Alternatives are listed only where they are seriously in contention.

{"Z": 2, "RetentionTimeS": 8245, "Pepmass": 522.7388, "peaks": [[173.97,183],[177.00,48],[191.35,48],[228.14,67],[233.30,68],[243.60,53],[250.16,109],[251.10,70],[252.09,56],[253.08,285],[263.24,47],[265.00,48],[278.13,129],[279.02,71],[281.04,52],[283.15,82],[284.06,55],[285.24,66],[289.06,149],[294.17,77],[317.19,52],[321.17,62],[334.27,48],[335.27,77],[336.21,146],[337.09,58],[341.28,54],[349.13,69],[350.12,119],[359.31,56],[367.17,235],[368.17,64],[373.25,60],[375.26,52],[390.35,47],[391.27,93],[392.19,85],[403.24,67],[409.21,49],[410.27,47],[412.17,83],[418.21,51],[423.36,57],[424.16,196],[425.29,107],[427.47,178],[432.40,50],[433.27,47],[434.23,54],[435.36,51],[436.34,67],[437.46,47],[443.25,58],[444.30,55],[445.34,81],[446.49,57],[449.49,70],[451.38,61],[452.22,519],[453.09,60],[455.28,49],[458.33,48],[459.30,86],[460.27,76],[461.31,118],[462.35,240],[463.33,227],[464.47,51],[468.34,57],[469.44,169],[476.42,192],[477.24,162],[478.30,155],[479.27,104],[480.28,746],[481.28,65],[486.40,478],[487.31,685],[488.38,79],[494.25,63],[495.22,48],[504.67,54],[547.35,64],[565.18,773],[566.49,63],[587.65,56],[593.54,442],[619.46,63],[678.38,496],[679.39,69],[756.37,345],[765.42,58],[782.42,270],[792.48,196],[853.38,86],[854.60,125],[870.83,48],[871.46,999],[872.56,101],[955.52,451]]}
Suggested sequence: (+42.01)-MDYLLNYA
Assignment confidence: 0.99
PTMs: acetylation on the N-terminus
Formula: C48H69N9O15S
Bond coverage: 7 of 7
Precursor neutral mass: 1043.463 Da
Assignments: b1 173.97; y2 253.08; b2 289.06; y3-17 350.12; y3 367.17; y3+i 368.17; a3 424.16; b3-18 434.23; b3 452.22; b3+i 453.09; y4 480.28; y4+i 481.28; b4-18 547.35; b4 565.18; y5 593.54; b5 678.38; b5+i 679.39; y6 756.37; b6 792.48; y7-18 853.38; y7 871.46; y7+i 872.56; b7 955.52

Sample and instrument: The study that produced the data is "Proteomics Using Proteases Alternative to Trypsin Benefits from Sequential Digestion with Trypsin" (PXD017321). Source organism: Schizosaccharomyces pombe OY26. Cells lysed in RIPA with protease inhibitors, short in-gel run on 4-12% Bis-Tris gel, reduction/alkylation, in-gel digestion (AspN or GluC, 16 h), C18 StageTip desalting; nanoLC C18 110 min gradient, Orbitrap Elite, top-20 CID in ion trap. Sample details: strain: oy26; material: whole cell lysate; extract: in-gel digest with AspN. Proteins were proteolysed with Asp-N. Data were collected with CID fragmentation on LTQ Orbitrap Elite. Fragment m/z values are accurate only to about 0.5.